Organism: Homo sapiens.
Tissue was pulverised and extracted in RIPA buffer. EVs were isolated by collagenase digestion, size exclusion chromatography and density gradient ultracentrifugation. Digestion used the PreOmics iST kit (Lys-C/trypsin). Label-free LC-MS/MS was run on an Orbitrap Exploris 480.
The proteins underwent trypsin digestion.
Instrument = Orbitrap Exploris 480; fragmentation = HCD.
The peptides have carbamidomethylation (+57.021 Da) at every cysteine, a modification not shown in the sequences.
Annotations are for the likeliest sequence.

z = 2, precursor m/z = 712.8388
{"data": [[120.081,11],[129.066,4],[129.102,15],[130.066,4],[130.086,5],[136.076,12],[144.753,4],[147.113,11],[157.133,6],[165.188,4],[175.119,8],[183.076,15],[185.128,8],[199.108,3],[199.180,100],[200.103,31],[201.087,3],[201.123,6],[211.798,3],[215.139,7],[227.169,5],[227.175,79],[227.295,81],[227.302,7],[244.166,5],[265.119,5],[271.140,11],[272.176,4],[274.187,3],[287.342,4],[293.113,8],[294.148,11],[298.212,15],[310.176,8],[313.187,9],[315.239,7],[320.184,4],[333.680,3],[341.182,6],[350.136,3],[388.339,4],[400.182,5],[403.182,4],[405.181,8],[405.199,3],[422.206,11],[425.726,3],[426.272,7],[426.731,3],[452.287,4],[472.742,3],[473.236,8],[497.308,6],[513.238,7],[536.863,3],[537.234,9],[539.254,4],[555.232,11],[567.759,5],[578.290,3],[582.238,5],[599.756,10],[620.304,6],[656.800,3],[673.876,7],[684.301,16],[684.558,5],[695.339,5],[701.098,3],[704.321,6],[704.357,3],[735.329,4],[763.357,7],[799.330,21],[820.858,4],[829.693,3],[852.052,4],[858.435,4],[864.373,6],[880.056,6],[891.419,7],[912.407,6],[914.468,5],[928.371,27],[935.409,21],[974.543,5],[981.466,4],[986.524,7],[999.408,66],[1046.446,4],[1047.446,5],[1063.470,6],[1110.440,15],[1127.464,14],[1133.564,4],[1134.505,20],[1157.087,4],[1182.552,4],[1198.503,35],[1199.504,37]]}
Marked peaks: 120.081 -> immonium F, 129.102 -> y1-H2O, 130.086 -> y1-NH3, 147.113 -> y1, 157.133 -> LA-CO internal, 183.076 -> AE-H2O internal, 185.128 -> LA internal, 199.180 -> a2, 200.103 -> AQ internal, 201.087 -> AE internal, 227.175 -> b2, 271.140 -> AQA internal, 294.148 -> y2, 298.212 -> b3, 313.187 -> LAQ internal, 400.182 -> AQAE internal, 405.181 -> y3-NH3, 422.206 -> y3, 426.272 -> b4, 473.236 -> y4-CH4SO, 497.308 -> b5, 537.234 -> y4, 555.232 -> y9-H2O 2+, 567.759 -> y10-CH4SO 2+, 599.756 -> y10 2+, 620.304 -> y5-CH4SO, 684.301 -> y5, 704.321 -> prec-NH3 2+, 735.329 -> y6-CH4SO, 799.330 -> y6, 864.373 -> y7-CH4SO, 928.371 -> y7, 935.409 -> y8-CH4SO, 999.408 -> y8, 1063.470 -> y9-CH4SO, 1110.440 -> y9-NH3, 1127.464 -> y9, 1134.505 -> y10-CH4SO, 1198.503 -> y10, 1199.504 -> y10 iso1
Possible peptides:
#1 LLAQAEDFDQM(ox)K - confident, 99%
Molecular formula: C61H97N15O22S | Explained intensity: 66% | Bond coverage: 10 of 11 | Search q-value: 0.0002 | Species: Homo sapiens | Neutral mass: 1423.663 Da